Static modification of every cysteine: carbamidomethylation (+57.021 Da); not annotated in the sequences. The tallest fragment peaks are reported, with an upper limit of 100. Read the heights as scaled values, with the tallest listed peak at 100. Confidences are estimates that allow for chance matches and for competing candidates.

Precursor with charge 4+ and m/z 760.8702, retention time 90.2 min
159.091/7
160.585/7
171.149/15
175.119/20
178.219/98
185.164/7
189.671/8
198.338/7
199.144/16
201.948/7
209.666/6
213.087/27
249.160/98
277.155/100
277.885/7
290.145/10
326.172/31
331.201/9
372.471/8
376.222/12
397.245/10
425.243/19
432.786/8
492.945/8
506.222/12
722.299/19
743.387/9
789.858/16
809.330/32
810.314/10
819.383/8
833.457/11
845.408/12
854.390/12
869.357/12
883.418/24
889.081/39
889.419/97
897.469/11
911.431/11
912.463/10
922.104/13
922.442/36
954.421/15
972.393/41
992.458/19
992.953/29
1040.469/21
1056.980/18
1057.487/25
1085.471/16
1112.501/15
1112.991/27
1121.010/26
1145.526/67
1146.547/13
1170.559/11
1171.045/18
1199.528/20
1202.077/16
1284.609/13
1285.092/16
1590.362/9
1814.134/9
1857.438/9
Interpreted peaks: {"y1": 175.119, "y2": 290.145, "y4": 506.222, "y6": 722.299, "y7": 809.330, "y8": 972.393, "y9": 1085.471, "y10": 1199.528, "y12(2+)": 789.858, "y13(2+)": 854.390, "y15(2+)": 992.458, "y16(2+)": 1056.980, "y17(2+)": 1121.010, "y18(2+)": 1170.559, "y20(2+)": 1284.609, "y21(3+)": 889.081, "y22(3+)": 922.104, "b2": 277.155, "b3": 376.222, "y17-NH3(2+)": 1112.501, "b14-H2O(2+)": 912.463, "a2": 249.160, "int PD": 213.087, "int PDL": 326.172, "int LVPD": 425.243, "y21(3+) iso1": 889.419, "y22(3+) iso1": 922.442, "y15(2+) iso1": 992.953, "y16(2+) iso1": 1057.487}
Proposed sequence: YLVPDLVQEYIEK(+114.04)HNLYSSESEDR
How sure: 99%
Calculated mass: 3039.4462 Da
Share of listed intensity explained: 60%
Cleavages seen: 17 of 23
Protein's organism: Homo sapiens
Measured neutral mass: 3039.452 Da
Order not shown by the fragments: Y1-L2, D5-L6, Y10-I11, K13-H14, S19-E20, S21-E22

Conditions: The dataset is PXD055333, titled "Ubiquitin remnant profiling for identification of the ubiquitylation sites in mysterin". Species: Homo sapiens. Sample conditions: strain: HEK293T; material: cells; genotype: mysterin RING finger and RZ finger mutant (H4014N/H4509A) overexpression; extract: K-ε-GG ubiquitin remnant peptide enrichment. The peptides come from proteins digested with trypsin. Spectra were recorded on Orbitrap Fusion Lumos using HCD fragmentation.